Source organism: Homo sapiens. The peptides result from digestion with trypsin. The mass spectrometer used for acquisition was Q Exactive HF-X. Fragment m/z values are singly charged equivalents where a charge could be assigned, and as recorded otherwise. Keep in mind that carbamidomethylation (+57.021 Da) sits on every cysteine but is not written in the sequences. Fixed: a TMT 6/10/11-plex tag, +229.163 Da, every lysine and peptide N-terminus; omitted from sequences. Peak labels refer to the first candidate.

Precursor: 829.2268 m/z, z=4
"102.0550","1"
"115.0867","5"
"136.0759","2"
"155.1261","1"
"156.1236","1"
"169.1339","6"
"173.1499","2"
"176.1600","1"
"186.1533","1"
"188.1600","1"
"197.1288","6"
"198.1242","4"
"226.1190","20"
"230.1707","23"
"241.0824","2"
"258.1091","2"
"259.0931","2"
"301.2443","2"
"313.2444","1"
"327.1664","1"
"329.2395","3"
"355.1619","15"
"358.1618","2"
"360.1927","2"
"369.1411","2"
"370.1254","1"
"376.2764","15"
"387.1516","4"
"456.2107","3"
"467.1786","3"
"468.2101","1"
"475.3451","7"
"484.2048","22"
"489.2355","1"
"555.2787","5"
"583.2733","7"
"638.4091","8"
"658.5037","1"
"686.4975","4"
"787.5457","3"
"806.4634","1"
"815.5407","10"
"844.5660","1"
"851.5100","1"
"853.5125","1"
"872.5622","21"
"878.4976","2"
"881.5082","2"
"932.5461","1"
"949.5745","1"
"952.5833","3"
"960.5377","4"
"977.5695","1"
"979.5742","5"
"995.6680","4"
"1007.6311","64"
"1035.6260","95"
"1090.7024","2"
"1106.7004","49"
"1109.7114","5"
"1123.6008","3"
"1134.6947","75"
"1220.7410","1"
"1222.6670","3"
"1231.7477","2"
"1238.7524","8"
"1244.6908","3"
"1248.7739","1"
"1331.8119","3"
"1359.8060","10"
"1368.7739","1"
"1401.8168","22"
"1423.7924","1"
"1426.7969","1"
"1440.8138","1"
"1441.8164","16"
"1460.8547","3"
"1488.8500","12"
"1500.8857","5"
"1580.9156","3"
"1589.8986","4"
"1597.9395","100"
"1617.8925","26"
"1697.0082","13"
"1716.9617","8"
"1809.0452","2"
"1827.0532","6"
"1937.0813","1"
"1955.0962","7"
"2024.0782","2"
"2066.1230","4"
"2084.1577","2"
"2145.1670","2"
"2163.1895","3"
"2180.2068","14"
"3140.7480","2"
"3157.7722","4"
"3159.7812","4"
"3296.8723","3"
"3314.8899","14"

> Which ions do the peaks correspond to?
376.2764	y1
475.3451	y2
638.4091	y3
995.6680	y4
1109.7114	y5
1238.7524	y6
1401.8168	y7
1500.8857	y8
1597.9395	y9
1697.0082	y10
1955.0962	y12
2180.2068	y14
329.2395	b1
686.4975	b2
815.5407	b3
872.5622	b4
1035.6260	b5
1134.6947	b6
1231.7477	b7
1359.8060	b8
1488.8500	b9
1617.8925	b10
1716.9617	b11
1220.7410	y6-H2O
1580.9156	y9-NH3
1937.0813	y12-H2O
2066.1230	y13-NH3
2163.1895	y14-NH3
301.2443	a1
658.5037	a2
787.5457	a3
844.5660	a4
1007.6311	a5
1106.7004	a6
1331.8119	a8
1460.8547	a9
1589.8986	a10
169.1339	int(VP-CO)
197.1288	int(VP)
198.1242	int(PQ-CO)
226.1190	int(PQ)
241.0824	int(EE-H2O)
258.1091	int(QE)
259.0931	int(EE)
355.1619	int(PQE)
358.1618	int(EEV)
360.1927	int(YVP)
369.1411	int(QEE-H2O)
387.1516	int(QEE)
484.2048	int(PQEE)
489.2355	int(PVYE)
583.2733	int(PQEEV)
960.5377	int(PVYENK)
102.0550	immonium E
136.0759	immonium Y
230.1707	cleaved tag

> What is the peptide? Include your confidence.
VKEGYVPQEEVPVYENKYVK (99%)

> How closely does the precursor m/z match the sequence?
Error in ppm: 0.0 (calculated m/z 829.2268).

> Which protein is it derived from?
Partner of Y14 and mago (PYM1, Q9BRP8), residues 32 to 51.